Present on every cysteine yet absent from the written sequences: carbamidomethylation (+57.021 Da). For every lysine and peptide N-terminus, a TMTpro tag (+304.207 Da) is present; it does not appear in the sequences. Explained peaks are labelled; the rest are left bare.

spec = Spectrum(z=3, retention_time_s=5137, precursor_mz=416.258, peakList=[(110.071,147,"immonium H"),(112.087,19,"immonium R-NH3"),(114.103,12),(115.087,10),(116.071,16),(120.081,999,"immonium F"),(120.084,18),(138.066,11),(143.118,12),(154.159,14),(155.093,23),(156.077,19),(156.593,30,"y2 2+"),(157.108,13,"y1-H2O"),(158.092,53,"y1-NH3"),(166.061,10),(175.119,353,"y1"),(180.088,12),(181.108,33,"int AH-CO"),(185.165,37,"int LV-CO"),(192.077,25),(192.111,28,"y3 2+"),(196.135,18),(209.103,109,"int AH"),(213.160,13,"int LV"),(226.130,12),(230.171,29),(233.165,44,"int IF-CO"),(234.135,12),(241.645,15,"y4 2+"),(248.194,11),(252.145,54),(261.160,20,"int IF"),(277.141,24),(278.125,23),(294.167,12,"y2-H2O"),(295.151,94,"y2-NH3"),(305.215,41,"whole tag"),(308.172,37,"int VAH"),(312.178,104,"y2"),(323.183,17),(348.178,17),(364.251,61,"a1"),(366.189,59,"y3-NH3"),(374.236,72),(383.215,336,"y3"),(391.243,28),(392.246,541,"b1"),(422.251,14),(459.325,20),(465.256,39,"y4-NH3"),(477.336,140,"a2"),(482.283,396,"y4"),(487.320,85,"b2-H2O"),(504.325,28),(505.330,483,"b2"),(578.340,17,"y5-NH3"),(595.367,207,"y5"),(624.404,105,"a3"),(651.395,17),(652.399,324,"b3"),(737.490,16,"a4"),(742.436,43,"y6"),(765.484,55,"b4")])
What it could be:
#1 SIFLVAHR | 99%
Formula: C52[13C]7H96N14[15N]2O13
Calculated mass: 1245.7518 Da
Cleavages seen: 7 of 7
From protein: Signal peptidase complex subunit 2 (SPCS2, Q15005)

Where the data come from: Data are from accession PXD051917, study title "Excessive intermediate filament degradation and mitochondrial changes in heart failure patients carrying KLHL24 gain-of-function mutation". organism=Homo sapiens. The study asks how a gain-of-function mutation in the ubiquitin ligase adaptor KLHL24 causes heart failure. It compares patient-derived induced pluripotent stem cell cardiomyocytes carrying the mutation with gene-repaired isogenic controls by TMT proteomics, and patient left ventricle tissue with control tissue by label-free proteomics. Digestion protease: trypsin. The measurements used Orbitrap Exploris 480 as the mass spectrometer and HCD for fragmentation.